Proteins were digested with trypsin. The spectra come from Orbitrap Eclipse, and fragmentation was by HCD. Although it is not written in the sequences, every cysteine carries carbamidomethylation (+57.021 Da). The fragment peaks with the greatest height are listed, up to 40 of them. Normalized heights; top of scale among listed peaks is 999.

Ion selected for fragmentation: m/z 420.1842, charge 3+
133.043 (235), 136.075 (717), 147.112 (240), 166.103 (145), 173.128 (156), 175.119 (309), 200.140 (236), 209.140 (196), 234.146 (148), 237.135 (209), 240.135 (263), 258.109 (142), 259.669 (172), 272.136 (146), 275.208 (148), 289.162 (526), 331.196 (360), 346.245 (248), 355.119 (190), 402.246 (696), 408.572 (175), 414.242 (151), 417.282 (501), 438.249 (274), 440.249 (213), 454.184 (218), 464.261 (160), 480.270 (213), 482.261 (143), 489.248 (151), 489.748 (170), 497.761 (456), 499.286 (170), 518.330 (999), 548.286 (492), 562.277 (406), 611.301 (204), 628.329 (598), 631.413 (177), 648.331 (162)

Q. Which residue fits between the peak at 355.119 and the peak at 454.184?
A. It works out to 99.065, which fits valine (V) (residue mass 99.068).

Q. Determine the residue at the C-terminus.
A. It is arginine (R).

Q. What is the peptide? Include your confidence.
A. GCHVNECLNR, probability 99%

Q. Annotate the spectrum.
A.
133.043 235 imm. C(cam)
136.075 717 n/a
147.112 240 n/a
166.103 145 n/a
173.128 156 n/a
175.119 309 y1
200.140 236 n/a
209.140 196 n/a
234.146 148 n/a
237.135 209 n/a
240.135 263 n/a
258.109 142 n/a
259.669 172 n/a
272.136 146 y2-NH3
275.208 148 n/a
289.162 526 y2
331.196 360 n/a
346.245 248 n/a
355.119 190 b3
402.246 696 y3
408.572 175 n/a
414.242 151 n/a
417.282 501 n/a
438.249 274 n/a
440.249 213 n/a
454.184 218 b4
464.261 160 n/a
480.270 213 n/a
482.261 143 n/a
489.248 151 n/a
489.748 170 n/a
497.761 456 n/a
499.286 170 n/a
518.330 999 n/a
548.286 492 n/a
562.277 406 y4
611.301 204 n/a
628.329 598 n/a
631.413 177 n/a
648.331 162 n/a
Likely interfering peptide: KIEQELTAAKK, 3+, precursor 420.25. Ions: y1 147.112, y2 275.208, y3 346.245, y4 417.282, b4 499.286, y5 518.330, b5 628.329, y6 631.413